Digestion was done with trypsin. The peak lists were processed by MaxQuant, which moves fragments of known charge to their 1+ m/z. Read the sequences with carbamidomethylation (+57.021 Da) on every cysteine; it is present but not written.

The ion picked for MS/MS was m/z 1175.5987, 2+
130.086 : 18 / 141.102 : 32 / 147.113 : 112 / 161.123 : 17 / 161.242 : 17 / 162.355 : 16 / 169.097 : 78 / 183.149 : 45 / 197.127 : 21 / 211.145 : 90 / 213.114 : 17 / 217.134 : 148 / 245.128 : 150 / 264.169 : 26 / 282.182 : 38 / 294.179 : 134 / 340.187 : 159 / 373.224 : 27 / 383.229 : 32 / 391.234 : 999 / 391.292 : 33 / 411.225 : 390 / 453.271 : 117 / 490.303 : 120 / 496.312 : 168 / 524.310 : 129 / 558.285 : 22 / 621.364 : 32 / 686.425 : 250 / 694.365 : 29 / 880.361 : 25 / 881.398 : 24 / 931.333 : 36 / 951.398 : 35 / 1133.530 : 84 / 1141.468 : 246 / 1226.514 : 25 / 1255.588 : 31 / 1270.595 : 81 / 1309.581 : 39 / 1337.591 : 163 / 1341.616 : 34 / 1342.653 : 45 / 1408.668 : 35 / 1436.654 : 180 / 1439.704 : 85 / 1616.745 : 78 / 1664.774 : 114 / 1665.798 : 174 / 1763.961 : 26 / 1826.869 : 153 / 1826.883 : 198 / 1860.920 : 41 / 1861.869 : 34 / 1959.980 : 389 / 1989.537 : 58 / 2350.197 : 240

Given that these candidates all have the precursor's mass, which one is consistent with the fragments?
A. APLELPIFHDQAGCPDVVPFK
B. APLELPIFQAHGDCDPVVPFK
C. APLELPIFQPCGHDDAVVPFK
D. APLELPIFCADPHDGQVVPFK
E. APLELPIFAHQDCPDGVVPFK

B fits best.

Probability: 99%
Peak labels:
| m/z | ion |
|---|---|
| 130.09 | y1-17 |
| 141.10 | a2 |
| 147.11 | y1 |
| 169.10 | b2 |
| 183.15 | internal PL-28 |
| 197.13 | internal PV |
| 211.15 | internal PL |
| 217.13 | internal PF-28 |
| 245.13 | internal PF |
| 264.17 | b3-18 |
| 282.18 | b3 |
| 294.18 | y2 |
| 340.19 | internal PLE |
| 373.22 | y3-18 |
| 383.23 | a4 |
| 391.23 | y3 |
| 411.23 | b4 |
| 453.27 | internal PLEL |
| 490.30 | y4 |
| 496.31 | a5 |
| 524.31 | b5 |
| 621.36 | b6 |
| 686.43 | y6 |
| 694.37 | internal PIFQAH |
| 1133.53 | y10 |
| 1270.60 | y11 |
| 1341.62 | y12 |
| 1616.75 | y14 |
| 1664.77 | b15 |
| 1826.88 | y16 |
| 1860.92 | b17 |
| 1959.98 | b18 |
| 2350.20 | precursor |